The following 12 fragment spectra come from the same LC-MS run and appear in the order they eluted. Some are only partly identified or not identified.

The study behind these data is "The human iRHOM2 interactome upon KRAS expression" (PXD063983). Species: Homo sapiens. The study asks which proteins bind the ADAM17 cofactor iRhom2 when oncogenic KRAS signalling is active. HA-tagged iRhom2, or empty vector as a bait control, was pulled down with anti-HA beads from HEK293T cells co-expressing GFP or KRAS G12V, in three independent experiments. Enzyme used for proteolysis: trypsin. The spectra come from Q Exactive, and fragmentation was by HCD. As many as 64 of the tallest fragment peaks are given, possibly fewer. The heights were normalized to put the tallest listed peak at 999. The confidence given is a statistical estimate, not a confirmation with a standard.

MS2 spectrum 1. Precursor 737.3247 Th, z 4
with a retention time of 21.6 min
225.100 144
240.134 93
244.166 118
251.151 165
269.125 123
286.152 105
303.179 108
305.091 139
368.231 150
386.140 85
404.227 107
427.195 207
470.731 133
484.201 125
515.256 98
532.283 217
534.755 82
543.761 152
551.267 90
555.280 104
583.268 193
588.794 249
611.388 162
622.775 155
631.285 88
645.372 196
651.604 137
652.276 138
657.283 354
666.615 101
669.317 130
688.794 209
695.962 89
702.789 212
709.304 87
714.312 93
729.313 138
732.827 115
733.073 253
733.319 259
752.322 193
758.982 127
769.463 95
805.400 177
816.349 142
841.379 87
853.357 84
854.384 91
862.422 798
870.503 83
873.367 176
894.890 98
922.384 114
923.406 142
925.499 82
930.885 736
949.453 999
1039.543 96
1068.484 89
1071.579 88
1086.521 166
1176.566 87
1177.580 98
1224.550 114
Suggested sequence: (+26)-ERDLERDSGC(cam)C(cam)VQNDHSGC(cam)IQTQR (medium)
Peak annotations:
225.100 → internal HS
286.152 → y2-NH3
303.179 → y2
305.091 → internal SGC(cam)
404.227 → y3
427.195 → b3
470.731 → b7²⁺
515.256 → y4-NH3
532.283 → y4
534.755 → y9-H2O²⁺
543.761 → y9²⁺
622.775 → b10²⁺
645.372 → y5
666.615 → b16³⁺
669.317 → b5
702.789 → b11²⁺
732.827 → parent-H2O⁴⁺
733.073 → parent-NH3⁴⁺
733.319 → parent-NH3⁴⁺ 13C
752.322 → b12²⁺
805.400 → y6
816.349 → b13²⁺
862.422 → y7
873.367 → b14²⁺
922.384 → b15-NH3²⁺
930.885 → b15²⁺
949.453 → y8
1086.521 → y9

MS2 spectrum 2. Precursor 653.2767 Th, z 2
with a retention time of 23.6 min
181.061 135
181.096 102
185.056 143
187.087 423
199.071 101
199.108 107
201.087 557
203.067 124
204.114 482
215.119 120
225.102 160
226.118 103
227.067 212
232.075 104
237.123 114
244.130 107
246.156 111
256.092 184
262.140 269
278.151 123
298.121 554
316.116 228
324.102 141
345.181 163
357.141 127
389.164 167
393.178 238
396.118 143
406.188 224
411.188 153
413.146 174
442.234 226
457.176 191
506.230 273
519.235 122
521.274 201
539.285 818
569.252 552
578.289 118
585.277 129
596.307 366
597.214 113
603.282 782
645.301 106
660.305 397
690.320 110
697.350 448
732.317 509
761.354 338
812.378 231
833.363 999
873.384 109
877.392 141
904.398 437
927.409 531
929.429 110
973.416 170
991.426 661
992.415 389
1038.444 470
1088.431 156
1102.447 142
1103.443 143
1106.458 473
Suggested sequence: WQDDTGPPM(ox)DK (medium); or WQDDTGPP(ox)MDK (very low)
The site of the modification is ambiguous.
Peak annotations under the best match:
244.130 → y2-H2O
262.140 → y2
298.121 → b2-NH3
345.181 → y3-CH4SO
413.146 → b3-NH3
442.234 → y4-CH4SO
506.230 → y4
539.285 → y5-CH4SO
585.277 → y5-H2O
596.307 → y6-CH4SO
603.282 → y5
660.305 → y6
697.350 → y7-CH4SO
761.354 → y7
812.378 → y8-CH4SO
927.409 → y9-CH4SO
1102.447 → y10-NH3
1103.443 → y10-NH3 13C

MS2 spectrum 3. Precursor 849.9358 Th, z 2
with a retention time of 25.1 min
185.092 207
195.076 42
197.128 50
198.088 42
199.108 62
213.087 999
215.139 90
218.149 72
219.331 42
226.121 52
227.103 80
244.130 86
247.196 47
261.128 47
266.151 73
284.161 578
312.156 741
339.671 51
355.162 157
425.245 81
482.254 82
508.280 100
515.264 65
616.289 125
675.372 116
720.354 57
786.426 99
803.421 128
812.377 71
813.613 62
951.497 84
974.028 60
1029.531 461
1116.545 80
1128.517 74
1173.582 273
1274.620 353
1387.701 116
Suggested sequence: (+26)-EGVLTGSPEQKEEAAK (fairly high)
Peak annotations:
185.092 → a2
195.076 → b2-H2O
197.128 → internal LT-H2O
199.108 → internal PE-CO
213.087 → b2
215.139 → internal LT
218.149 → y2
227.103 → internal PE
284.161 → a3
312.156 → b3
355.162 → internal PEQ
425.245 → b4
508.280 → b5-H2O
515.264 → y9²⁺
675.372 → y6
803.421 → y7
1029.531 → y9
1116.545 → y10
1173.582 → y11
1274.620 → y12
1387.701 → y13

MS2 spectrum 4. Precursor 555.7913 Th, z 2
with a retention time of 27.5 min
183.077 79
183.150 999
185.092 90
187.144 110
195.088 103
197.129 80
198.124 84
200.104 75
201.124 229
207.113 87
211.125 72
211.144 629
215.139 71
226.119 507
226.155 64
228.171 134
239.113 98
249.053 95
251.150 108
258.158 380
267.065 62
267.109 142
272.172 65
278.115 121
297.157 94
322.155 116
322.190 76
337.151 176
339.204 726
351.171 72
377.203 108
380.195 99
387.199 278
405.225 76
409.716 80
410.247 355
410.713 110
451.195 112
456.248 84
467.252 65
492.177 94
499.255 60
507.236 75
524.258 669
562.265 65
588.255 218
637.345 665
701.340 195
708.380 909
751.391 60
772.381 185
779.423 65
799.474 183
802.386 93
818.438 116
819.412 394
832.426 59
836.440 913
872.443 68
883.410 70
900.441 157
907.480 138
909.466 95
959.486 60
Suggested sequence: (+26)-LAQALHEM(ox)R (medium)
Peak annotations:
183.150 → a2
211.144 → b2
258.158 → y2-CH4SO
322.155 → y2
322.190 → internal ALH
339.204 → b3
351.171 → y5²⁺
380.195 → internal LHE
387.199 → y3-CH4SO
410.247 → b4
451.195 → y3
524.258 → y4-CH4SO
588.255 → y4
637.345 → y5-CH4SO
701.340 → y5
708.380 → y6-CH4SO
772.381 → y6
836.440 → y7-CH4SO
883.410 → y7-NH3
900.441 → y7
907.480 → y8-CH4SO

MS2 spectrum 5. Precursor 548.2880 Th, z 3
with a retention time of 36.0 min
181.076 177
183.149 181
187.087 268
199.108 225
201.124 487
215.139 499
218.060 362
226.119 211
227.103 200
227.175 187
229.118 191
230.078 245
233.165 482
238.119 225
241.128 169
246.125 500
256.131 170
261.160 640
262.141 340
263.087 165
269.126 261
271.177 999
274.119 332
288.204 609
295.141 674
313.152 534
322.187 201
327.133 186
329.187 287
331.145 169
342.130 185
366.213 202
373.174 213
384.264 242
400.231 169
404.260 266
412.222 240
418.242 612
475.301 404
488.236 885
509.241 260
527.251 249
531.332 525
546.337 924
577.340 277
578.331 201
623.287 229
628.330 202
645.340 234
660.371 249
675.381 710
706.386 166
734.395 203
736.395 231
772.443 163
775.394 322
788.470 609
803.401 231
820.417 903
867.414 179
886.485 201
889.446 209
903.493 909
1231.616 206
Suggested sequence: (+26)-AGTGVDNVDLEAATRK (fairly high)
Peak annotations:
238.119 → b3-H2O
256.131 → b3
295.141 → b4-H2O
313.152 → b4
329.187 → y6-H2O²⁺
373.174 → internal TGVD
400.231 → internal AATR
404.260 → y3
412.222 → b5
475.301 → y4
509.241 → b6-H2O
527.251 → b6
546.337 → y5
623.287 → b7-H2O
675.381 → y6
788.470 → y7
903.493 → y8
1231.616 → y11

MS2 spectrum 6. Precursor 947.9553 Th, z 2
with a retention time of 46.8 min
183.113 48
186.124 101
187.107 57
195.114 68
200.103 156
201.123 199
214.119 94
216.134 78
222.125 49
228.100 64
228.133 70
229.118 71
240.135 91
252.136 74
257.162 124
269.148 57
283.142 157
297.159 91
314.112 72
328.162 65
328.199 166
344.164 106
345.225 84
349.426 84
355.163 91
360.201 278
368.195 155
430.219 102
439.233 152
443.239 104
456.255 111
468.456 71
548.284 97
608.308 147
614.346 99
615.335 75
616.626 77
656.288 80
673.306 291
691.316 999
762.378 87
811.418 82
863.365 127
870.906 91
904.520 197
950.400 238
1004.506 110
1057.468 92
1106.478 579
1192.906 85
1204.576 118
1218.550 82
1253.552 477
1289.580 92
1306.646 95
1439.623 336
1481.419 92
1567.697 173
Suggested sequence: KGAAQWFGVSGDW(ox)EGQR (low)
Peak annotations:
186.124 → b2
187.107 → internal VS
200.103 → internal AQ
240.135 → b3-NH3
257.162 → b3
328.162 → internal GAAQ
328.199 → b4
360.201 → y3
439.233 → b5-NH3
456.255 → b5
673.306 → y5-H2O
691.316 → y5
863.365 → y7
950.400 → y8
1106.478 → y10
1204.576 → b12
1253.552 → y11
1439.623 → y12
1567.697 → y13

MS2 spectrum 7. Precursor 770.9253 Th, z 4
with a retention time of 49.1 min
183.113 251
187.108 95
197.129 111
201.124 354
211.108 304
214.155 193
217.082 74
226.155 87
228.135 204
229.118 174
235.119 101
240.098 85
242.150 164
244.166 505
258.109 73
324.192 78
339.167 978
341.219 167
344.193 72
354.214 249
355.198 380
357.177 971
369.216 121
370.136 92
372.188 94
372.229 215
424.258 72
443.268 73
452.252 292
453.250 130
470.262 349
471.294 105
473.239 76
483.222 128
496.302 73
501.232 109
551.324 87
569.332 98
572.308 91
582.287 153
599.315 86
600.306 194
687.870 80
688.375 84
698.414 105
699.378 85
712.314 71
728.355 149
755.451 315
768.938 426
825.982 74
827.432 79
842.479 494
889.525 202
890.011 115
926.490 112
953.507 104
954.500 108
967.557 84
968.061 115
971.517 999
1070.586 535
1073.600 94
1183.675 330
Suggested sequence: GIPHSASPVSPDGVQIPLKEYGRAPVPGPR via the M+2 peak (very low)
Peak annotations:
768.938 → y14²⁺
889.525 → y16²⁺
967.557 → y18²⁺
968.061 → y18²⁺ 13C
1073.600 → y20²⁺

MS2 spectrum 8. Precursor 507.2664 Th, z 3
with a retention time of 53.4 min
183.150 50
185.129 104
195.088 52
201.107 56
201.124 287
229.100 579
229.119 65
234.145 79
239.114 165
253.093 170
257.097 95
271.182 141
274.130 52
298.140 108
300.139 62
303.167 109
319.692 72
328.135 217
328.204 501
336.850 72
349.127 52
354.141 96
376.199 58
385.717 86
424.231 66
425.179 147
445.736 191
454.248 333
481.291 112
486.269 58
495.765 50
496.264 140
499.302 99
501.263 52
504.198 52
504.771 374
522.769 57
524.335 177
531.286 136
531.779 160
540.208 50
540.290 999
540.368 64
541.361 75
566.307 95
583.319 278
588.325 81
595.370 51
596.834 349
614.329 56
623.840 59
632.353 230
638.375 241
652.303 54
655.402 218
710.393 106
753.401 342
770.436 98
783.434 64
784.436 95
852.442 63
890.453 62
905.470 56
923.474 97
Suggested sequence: none found

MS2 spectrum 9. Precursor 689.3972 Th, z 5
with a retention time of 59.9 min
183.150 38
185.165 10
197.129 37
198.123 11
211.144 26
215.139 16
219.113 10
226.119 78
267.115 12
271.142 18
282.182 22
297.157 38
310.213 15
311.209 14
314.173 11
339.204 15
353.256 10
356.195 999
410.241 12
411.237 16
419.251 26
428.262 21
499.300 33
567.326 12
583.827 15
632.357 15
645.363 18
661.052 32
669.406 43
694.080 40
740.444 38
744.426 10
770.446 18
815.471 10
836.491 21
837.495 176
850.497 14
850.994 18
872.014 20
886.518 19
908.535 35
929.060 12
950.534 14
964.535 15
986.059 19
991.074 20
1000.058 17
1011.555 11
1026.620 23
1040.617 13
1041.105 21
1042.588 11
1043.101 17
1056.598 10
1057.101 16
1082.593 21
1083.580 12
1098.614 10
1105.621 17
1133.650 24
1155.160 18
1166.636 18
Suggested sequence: KPAGPSISKPAAKPAAAGAPPAK(me)TKAEPAVPQAPQK (very low); or KPAGPSISKPAAKPAAAGAPPAKTK(me)AEPAVPQAPQK (very low); or AVGISLFGPYLLVVELASM(ox)LLLAAAITAFHLGR (very low); or KPAGPSISKPAAKPAAAGAPPAKTKAE(me)PAVPQAPQK (very low)
Peak annotations under the best match:
411.237 → y8-NH3²⁺
632.357 → y12²⁺
836.491 → b19²⁺
886.518 → y17²⁺
950.534 → y19²⁺
986.059 → y20²⁺
1057.101 → y22²⁺
1105.621 → b12

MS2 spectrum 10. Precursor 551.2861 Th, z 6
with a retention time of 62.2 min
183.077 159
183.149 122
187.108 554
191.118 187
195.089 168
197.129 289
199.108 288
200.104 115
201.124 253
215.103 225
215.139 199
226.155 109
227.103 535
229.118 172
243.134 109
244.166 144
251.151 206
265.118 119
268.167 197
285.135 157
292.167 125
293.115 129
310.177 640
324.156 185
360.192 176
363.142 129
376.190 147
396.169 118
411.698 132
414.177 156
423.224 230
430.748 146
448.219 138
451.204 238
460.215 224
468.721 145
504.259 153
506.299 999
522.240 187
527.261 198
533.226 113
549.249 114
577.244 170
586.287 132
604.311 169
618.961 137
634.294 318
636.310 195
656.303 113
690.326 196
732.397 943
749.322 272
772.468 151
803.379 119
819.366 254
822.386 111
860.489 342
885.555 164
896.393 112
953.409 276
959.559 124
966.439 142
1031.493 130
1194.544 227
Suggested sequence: AQGHGAKGDNVYEFHLEFLDLVKPEPVYK via the M+2 peak (fairly high)
Peak annotations:
183.077 → b2-NH3
200.104 → b2
292.167 → y2-H2O
310.177 → y2
324.156 → internal PEP
360.192 → internal PVY
376.190 → internal FLD
396.169 → internal EFH-H2O
411.698 → b9²⁺
414.177 → internal EFH
423.224 → internal PEPV
430.748 → y7²⁺
451.204 → b5
468.721 → b10²⁺
506.299 → y4
522.240 → b6
527.261 → internal EFHL
577.244 → internal YEFH
586.287 → internal PEPVY
732.397 → y6
822.386 → b9
860.489 → y7
959.559 → y8

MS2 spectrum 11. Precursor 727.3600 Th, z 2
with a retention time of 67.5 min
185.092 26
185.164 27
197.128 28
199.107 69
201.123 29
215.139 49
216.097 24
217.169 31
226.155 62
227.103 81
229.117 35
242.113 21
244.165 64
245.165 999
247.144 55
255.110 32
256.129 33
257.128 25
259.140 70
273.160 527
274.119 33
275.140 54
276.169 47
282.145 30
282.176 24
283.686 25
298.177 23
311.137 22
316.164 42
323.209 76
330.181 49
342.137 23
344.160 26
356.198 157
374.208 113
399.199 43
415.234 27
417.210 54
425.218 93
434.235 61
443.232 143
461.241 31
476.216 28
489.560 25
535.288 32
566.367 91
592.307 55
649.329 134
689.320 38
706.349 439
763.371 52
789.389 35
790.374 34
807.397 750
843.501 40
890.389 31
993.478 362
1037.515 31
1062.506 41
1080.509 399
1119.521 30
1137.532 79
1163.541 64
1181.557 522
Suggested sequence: (+26)-VFTSWTGGGTSATR (medium)
Peak annotations:
216.097 → internal TGG
245.165 → a2
259.140 → y2-NH3
273.160 → b2
274.119 → internal SW
276.169 → y2
316.164 → y7-H2O²⁺
330.181 → y3-NH3
356.198 → b3-H2O
374.208 → b3
417.210 → y4-NH3
434.235 → y4
443.232 → b4-H2O
461.241 → b4
476.216 → internal TSWT
535.288 → y5
592.307 → y6
649.329 → y7
689.320 → y8-NH3
706.349 → y8
789.389 → y9-H2O
790.374 → y9-NH3
807.397 → y9
993.478 → y10
1062.506 → y11-H2O
1080.509 → y11
1163.541 → y12-H2O
1181.557 → y12

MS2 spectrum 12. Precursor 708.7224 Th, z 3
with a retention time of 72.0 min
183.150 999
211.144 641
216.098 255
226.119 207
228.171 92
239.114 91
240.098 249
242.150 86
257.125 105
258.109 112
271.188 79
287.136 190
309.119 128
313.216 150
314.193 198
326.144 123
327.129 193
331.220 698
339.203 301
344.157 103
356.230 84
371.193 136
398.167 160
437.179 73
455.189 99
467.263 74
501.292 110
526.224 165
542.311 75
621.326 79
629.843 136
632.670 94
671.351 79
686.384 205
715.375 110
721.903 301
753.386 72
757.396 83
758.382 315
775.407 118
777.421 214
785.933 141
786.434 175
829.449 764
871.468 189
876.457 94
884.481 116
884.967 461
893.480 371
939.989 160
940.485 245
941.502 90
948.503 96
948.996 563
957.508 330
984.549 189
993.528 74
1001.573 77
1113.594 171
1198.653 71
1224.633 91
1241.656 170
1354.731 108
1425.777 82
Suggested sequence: (+26)-LAQQSQALQELISELDRR (fairly high)
Peak annotations:
183.150 → a2
211.144 → b2
216.098 → internal QS
240.098 → internal QE-H2O
242.150 → internal LQ
257.125 → internal QQ
258.109 → internal QE
287.136 → internal SQA
314.193 → y2-NH3
326.144 → internal QQS-H2O
331.220 → y2
339.203 → b3
344.157 → internal QQS
371.193 → internal LQE
467.263 → b4
501.292 → y8²⁺
542.311 → y4-NH3
621.326 → y10-NH3²⁺
629.843 → y10²⁺
671.351 → y5-NH3
686.384 → y11²⁺
721.903 → y12²⁺
753.386 → b7
757.396 → y6-H2O
758.382 → y6-NH3
775.407 → y6
777.421 → y13-NH3²⁺
785.933 → y13²⁺
786.434 → y13²⁺ 13C
829.449 → y14²⁺
871.468 → y7-NH3
884.481 → y15-H2O²⁺
884.967 → y15-NH3²⁺
893.480 → y15²⁺
948.503 → y16-H2O²⁺
948.996 → y16-NH3²⁺
957.508 → y16²⁺
984.549 → y8-NH3
1001.573 → y8
1113.594 → y9-NH3
1241.656 → y10-NH3
1354.731 → y11-NH3
1425.777 → y12-NH3